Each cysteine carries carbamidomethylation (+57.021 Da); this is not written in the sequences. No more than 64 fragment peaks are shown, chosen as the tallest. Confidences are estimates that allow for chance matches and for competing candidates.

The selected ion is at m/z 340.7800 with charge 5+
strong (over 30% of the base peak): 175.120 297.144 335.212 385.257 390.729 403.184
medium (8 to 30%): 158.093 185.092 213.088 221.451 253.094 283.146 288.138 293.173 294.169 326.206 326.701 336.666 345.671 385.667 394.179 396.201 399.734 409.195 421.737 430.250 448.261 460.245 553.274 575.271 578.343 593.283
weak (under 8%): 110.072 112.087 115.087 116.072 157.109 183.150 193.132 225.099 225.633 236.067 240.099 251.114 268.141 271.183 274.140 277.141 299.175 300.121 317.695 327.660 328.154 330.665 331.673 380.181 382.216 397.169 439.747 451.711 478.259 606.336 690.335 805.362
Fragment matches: y(1) at 175.120 | y(3) at 385.257 | y(3)^2+ at 193.132 | y(4)^2+ at 271.183 | y(5)^2+ at 335.212 | y(6)^2+ at 399.734 | y(7)^2+ at 448.261 | y(7)^3+ at 299.175 | b(2) at 253.094 | b(3) at 409.195 | b(5) at 593.283 | b(5)^2+ at 297.144 | b(6) at 690.335 | b(6)^2+ at 345.671 | b(7) at 805.362 | b(7)^2+ at 403.184 | b(8)^2+ at 451.711 | y(1)-H2O at 157.109 | y(1)-NH3 at 158.093 | y(5)-NH3^2+ at 326.701 | y(6)-H2O^2+ at 390.729 | y(7)-NH3^2+ at 439.747 | b(2)-NH3 at 236.067 | b(5)-H2O at 575.271 | b(5)-H2O^2+ at 288.138 | b(6)-H2O^2+ at 336.666 | b(7)-H2O^2+ at 394.179 | a(2) at 225.099 | internal-PS at 185.092 | internal-PD at 213.088 | internal-HR at 294.169 | internal-SPD at 300.121 | Imm-H at 110.072 | Imm-R-NH3 at 112.087
Top hit: N(+0.98)HRPSPDPEQRPLR
Chance of being right: 99%
Other contenders: none close
Calculated mass: 1698.8550 Da; Intensity explained: 74%; Organism: Homo sapiens; Neutral mass: 1698.864 Da; Order not shown by the fragments: N1-H2, P4-S5, P12-L13

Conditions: The sample analysed here came from Homo sapiens. Fragmentation technique: HCD.